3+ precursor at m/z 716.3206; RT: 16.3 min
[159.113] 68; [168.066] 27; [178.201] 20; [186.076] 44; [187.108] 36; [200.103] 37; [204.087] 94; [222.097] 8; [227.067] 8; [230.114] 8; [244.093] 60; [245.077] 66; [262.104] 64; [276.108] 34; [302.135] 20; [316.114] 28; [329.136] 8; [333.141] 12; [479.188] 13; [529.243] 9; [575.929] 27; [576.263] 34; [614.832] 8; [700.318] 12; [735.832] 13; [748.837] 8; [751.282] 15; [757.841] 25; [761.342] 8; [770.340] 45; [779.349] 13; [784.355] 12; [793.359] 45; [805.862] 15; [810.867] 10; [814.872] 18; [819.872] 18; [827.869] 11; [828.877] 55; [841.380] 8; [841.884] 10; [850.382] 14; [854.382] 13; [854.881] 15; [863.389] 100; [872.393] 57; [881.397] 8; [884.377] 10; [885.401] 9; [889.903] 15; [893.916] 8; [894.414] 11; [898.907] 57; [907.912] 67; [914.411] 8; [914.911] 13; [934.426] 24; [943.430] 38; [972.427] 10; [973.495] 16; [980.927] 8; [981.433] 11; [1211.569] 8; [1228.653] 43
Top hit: SVDSTADHAKQSTADAASAAQD (confidence 0.90)
Formula: C84H135N27O39
Calculated monoisotopic mass: 2145.9410 Da
Mass error: -0.5 ppm
Matched intensity: 58%
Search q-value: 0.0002
From protein: Uncharacterized protein (LOC112282837, A0A2K1KLB8)
Protein's organism: Physcomitrium patens
Precursor neutral mass: 2145.940 Da
Order not fixed by the main ion series: S1-V2, S4-A9, K10-D15, Q21-D22
Identified fragments: 262.104 y(2) +QD, 333.141 y(3) +A, 980.927 y(20)++, 187.108 b(2) +SV, 302.135 b(3) +D, 884.377 b(9), 757.841 b(15)++, 793.359 b(16)++ +A, 828.877 b(17)++ +A, 872.393 b(18)++ +S, 907.912 b(19)++ +A, 943.430 b(20)++ +A, 244.093 y(2)-H2O, 245.077 y(2)-NH3, 316.114 y(3)-NH3, 914.411 y(19)-H2O++, 748.837 b(15)-H2O++, 784.355 b(16)-H2O++, 819.872 b(17)-H2O++, 863.389 b(18)-H2O++, 898.907 b(19)-H2O++, 934.426 b(20)-H2O++, 159.113 a(2), 200.103 internal-AQ, 230.114 internal-AAS, 914.911 y(19)-H2O++ 13C, 981.433 y(20)++ 13C

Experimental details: Sample organism: Physcomitrium patens. Peptidomic mass spectrometry of the moss Physcomitrella patens was used to validate translation of small open reading frames predicted in long non-coding RNAs. Endogenous peptide extraction as described previously; LC-MS/MS on a Q Exactive HF. The sample: material: gametophore; extract: endogenous peptides. The peptides under study were measured in the absence of a protease digestion step. Instrument used: Q Exactive HF. Fragmentation used: HCD.